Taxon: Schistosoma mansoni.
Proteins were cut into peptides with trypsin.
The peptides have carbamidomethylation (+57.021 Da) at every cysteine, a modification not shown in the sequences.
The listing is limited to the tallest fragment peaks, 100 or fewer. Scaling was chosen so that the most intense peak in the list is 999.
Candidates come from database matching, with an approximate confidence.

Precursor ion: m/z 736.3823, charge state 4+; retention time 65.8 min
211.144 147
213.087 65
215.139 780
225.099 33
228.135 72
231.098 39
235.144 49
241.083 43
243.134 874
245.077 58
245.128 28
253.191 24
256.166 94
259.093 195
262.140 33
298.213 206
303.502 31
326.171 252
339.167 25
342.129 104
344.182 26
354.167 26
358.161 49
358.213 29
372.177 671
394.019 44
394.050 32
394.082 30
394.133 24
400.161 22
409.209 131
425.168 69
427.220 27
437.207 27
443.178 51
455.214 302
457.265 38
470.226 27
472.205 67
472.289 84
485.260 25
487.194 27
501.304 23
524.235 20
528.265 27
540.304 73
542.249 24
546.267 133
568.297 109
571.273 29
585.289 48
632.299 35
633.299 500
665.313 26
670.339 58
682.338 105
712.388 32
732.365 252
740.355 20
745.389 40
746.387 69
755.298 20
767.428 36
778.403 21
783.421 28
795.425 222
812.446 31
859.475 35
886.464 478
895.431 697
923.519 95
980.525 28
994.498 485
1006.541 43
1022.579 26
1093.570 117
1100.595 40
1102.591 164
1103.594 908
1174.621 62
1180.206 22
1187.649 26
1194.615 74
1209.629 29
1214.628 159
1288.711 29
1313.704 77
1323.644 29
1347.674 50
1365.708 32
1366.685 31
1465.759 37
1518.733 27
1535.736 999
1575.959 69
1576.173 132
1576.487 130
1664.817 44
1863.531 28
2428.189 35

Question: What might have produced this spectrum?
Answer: IEEIPLDEINLKPDETVVYVSHFDK
Estimated probability: 99%
Runners-up: n/a

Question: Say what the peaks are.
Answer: y2 = 262.140, y3 = 409.209, y4 = 546.267, y5 = 633.299, y6 = 732.365, y7 = 895.431, y8 = 994.498, y9 = 1093.570, y10 = 1194.615, y13 = 1535.736, b2 = 243.134, b3 = 372.177, b4 = 485.260, b3-H2O = 354.167, a2 = 215.139, a3 = 344.182, a4 = 457.265, internal IP = 211.144, internal PD = 213.087, internal SH = 225.099, internal IN = 228.135, internal ET = 231.098, internal EE-H2O = 241.083, internal DE = 245.077, internal EE = 259.093, internal PLD = 326.171, internal PDE = 342.129, internal LDE = 358.161, internal HFD = 400.161, internal PDET = 443.178, internal PLDE = 455.214, internal KPDE = 470.226, internal DEIN = 472.205, internal SHFD = 487.194, internal PDETV = 542.249, internal PLDEI = 568.297, internal PLDEIN = 682.338

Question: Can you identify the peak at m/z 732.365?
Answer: m/z 732.365 is due to y6, that is, the last 6 residues (VSHFDK), charge 1+.